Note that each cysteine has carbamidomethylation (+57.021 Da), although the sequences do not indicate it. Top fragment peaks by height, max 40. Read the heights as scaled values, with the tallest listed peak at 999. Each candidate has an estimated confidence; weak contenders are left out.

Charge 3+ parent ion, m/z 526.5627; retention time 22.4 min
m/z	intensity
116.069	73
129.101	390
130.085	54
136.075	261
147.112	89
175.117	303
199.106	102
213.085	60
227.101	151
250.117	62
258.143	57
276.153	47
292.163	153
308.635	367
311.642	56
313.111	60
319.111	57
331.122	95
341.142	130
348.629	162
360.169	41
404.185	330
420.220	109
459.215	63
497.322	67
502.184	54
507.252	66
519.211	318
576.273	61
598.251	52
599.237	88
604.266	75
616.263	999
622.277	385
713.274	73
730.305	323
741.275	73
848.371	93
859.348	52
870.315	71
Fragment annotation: 136.075 is immonium Y; 175.117 is y1; 199.106 is int(PE-CO); 213.085 is int(DP); 227.101 is int(PE); 292.163 is b2; 308.635 is y5 2+; 311.642 is b5 2+; 313.111 is int(QSD-H2O); 331.122 is int(QSD); 341.142 is int(PEN); 360.169 is b6 2+; 404.185 is y3; 420.220 is b3; 459.215 is int(KQSD); 502.184 is y4-NH3; 507.252 is b4; 519.211 is y4; 598.251 is y5-H2O; 599.237 is y5-NH3; 604.266 is b5-H2O; 616.263 is y5; 622.277 is b5; 713.274 is y6-NH3; 730.305 is y6; 848.371 is b7; 859.348 is y7
Leading candidate: YKQSDPENPDNDR
Reliability: 0.98
Modified residues: none
Formula: C64H96N20O27
Mass error: -5.8 ppm
Matched intensity: 79%
Cleavages seen: 10 of 12
Taxon: Homo sapiens
Observed mass: 1576.666 Da
Order not fixed by the main ion series: Y1-K2, N11-D12

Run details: The sample derives from Homo sapiens. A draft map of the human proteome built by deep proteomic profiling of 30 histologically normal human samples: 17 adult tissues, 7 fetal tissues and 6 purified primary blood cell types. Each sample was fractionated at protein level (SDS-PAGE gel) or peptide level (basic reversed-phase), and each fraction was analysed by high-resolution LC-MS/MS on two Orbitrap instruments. Conditions of this sample: clinical group: histologically normal; time: adult; material: ovary; extract: SDS-PAGE gel protein fractionation; method: gel fractionation, LTQ Orbitrap Elite; fraction: 13. The proteins were cleaved with trypsin. Fragmentation mode: HCD.